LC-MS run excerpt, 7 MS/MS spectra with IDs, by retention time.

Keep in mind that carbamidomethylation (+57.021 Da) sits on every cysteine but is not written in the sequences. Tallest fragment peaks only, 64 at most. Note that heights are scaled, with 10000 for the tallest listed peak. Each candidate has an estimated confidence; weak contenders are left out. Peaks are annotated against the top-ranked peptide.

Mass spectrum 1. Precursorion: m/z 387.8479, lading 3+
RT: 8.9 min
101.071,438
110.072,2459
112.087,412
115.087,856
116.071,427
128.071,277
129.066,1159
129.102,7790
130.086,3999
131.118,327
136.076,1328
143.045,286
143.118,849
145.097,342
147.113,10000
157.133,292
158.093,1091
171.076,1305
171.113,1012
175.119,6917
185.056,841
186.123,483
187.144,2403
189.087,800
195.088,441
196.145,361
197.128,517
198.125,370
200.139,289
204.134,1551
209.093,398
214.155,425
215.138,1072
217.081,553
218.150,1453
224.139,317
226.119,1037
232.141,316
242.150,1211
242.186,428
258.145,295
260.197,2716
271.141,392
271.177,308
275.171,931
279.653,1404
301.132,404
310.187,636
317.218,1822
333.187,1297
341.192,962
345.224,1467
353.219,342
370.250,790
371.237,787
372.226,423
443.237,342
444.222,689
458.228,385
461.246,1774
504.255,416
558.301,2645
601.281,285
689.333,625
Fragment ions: y1 147.113 | y1-H2O 129.102 | y1-NH3 130.086 | imm(H) 110.072 | y2 204.134 | imm(Y) 136.076 | y3 341.192 | y6 689.333 | y2-H2O 186.123 | y4 504.255
Best candidate: DNDKANYHGK
P(correct): 0.99
Backbone bonds with an ion: 5 of 9 | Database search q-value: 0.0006 | Organism: Drosophila melanogaster

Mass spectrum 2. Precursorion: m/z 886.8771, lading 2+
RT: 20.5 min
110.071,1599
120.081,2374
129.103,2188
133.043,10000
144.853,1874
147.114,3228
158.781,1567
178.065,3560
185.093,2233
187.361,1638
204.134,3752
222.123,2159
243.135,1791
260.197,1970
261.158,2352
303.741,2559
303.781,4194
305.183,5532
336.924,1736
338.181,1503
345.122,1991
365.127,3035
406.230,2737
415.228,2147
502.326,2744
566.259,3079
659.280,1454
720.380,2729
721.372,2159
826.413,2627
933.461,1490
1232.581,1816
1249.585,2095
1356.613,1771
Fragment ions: imm(C(cam)) 133.043 | y1 147.114 | b3 365.127 | y7 720.380 | imm(F) 120.081 | y2 261.158 | y1-H2O 129.103 | y4 415.228 | imm(H) 110.071
Best candidate: FGCCPDSQTPAHGPNK
P(correct): 0.90
Backbone bonds with an ion: 5 of 15 | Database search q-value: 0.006 | Organism: Drosophila melanogaster

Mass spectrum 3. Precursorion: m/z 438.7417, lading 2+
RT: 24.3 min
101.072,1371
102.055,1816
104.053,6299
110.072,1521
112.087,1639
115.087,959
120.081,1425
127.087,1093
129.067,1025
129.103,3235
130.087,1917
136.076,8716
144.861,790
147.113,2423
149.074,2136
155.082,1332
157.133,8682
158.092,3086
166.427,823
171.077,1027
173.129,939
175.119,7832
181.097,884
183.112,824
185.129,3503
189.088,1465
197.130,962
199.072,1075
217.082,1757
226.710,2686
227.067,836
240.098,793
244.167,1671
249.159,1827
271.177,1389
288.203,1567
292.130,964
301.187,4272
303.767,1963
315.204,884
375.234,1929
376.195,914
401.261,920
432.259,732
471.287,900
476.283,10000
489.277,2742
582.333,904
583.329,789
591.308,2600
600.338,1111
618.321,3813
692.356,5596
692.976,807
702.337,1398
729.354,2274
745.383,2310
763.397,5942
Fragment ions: y4 476.283 | a2 157.133 | y1 175.119 | y7 763.397 | y6 692.356 | b2 185.129 | y1-NH3 158.092 | y5 591.308 | y7-H2O 745.383 | y3 375.234 | int TD 217.082 | imm(R-NH3) 112.087 | y2 288.203 | int TS 189.088 | y2-NH3 271.177 | int TD-H2O 199.072 | int TS-H2O 171.077
Best candidate: IATDTSLR
P(correct): 0.99
Backbone bonds with an ion: 7 of 7 | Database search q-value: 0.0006 | Organism: Drosophila melanogaster

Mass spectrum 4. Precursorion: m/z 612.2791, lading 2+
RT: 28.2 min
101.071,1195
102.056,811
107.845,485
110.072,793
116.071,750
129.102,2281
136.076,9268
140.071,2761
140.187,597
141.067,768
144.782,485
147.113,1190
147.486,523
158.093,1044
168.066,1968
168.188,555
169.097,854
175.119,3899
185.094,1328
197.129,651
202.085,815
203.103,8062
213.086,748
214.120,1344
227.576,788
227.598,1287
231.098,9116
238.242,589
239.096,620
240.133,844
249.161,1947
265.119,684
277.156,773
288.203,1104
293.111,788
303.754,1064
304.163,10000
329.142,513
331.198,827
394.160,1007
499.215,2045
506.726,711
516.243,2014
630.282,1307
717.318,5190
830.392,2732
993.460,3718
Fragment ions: y2 304.163 | imm(Y) 136.076 | b2 231.098 | a2 203.103 | y6 717.318 | y1 175.119 | y8 993.460 | y7 830.392 | y4-NH3 499.215 | y4 516.243 | int YL-CO 249.161 | y5 630.282 | y1-NH3 158.093 | b3 394.160 | imm(E) 102.056 | int EY 293.111 | int YL 277.156 | b2-H2O 213.086 | int EY-CO 265.119
Best candidate: TEYLSNPDER
P(correct): 0.99
Backbone bonds with an ion: 7 of 9 | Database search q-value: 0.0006 | Organism: Drosophila melanogaster

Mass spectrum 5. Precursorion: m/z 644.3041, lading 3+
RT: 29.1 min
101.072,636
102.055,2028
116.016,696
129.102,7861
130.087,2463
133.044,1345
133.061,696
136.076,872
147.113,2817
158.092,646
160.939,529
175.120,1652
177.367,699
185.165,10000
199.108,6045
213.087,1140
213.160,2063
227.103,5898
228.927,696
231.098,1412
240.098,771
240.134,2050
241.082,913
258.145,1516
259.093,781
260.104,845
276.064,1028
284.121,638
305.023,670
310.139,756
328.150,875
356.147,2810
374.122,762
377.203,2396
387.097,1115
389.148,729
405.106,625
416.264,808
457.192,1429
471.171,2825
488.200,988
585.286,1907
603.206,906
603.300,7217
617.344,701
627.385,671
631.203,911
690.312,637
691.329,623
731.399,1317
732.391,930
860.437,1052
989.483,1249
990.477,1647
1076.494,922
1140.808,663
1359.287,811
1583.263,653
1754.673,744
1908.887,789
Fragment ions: a2 185.165 | y1-H2O 129.102 | y5 603.300 | int PEED 471.171 | y1 147.113 | int PEE 356.147 | y1-NH3 130.087 | y3 377.203 | b2 213.160 | imm(E) 102.055 | y5-H2O 585.286 | y2-H2O 258.145 | int PETE 457.192 | imm(C(cam)) 133.044 | y6 731.399 | y8 989.483 | int EDC-H2O 387.097 | y7 860.437 | int PEEDC 631.203 | int PET 328.150 | int EED 374.122 | int PET-H2O 310.139 | int CVE 389.148 | int EDC 405.106
Best candidate: VLPEEDCVEEKPETEK
P(correct): 0.90
Backbone bonds with an ion: 7 of 15 | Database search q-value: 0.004

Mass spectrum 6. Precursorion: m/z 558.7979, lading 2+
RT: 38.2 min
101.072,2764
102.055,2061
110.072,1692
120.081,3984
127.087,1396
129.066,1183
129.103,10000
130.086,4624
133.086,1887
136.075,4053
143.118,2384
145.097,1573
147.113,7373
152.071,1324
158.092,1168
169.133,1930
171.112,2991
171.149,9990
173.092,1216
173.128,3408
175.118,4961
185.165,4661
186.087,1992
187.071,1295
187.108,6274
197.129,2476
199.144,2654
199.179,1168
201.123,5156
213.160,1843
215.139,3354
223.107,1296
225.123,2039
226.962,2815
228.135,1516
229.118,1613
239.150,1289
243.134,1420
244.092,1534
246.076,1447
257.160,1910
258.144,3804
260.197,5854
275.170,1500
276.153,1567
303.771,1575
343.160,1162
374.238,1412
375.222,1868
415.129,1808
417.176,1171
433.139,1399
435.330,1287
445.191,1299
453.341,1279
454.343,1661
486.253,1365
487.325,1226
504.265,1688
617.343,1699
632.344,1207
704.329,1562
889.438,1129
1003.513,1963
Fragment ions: y1-H2O 129.103 | y1 147.113 | y2 260.197 | y1-NH3 130.086 | b2 171.112 | imm(Q) 101.072 | a2 143.118 | imm(E) 102.055 | y10 1003.513 | y3 375.222 | y5 617.343 | y4 504.265 | b3 228.135 | y4-H2O 486.253 | int SLED 445.191
Best candidate: LGGGQSLEDLK
P(correct): 0.99
Backbone bonds with an ion: 8 of 10 | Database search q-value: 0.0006 | Organism: Drosophila melanogaster

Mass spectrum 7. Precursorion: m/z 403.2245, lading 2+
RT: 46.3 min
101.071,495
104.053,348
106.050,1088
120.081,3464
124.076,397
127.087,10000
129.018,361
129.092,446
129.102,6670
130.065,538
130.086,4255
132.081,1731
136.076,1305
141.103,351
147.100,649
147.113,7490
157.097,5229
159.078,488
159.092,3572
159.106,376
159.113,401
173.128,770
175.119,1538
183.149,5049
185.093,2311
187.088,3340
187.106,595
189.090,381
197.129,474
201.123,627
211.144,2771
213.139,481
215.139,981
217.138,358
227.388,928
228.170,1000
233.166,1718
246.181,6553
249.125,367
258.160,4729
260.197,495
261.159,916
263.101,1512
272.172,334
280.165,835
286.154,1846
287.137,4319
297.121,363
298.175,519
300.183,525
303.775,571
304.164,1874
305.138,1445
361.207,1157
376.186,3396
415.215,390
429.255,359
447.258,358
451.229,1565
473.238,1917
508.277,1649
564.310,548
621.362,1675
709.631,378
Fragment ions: y1 147.113 | y1-H2O 129.102 | y2 246.181 | a2 157.097 | y1-NH3 130.086 | imm(F) 120.081 | int LFD 376.186 | b2 185.093 | int PLFD 473.238 | y5 621.362 | y4 508.277 | y3 361.207 | y2-H2O 228.170 | b3-H2O 280.165 | b3 298.175
Best candidate: SPLFDVK
P(correct): 0.99
Backbone bonds with an ion: 5 of 6 | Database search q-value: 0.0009

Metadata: Organism: Drosophila melanogaster. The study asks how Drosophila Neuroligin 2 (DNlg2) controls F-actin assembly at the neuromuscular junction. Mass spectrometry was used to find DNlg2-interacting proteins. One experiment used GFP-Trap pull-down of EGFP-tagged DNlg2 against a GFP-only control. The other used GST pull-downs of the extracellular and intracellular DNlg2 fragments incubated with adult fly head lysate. Sample details: extract: affinity pull-down. Peptides were produced with trypsin as the protease. Instrument: Q Exactive; fragmentation: HCD.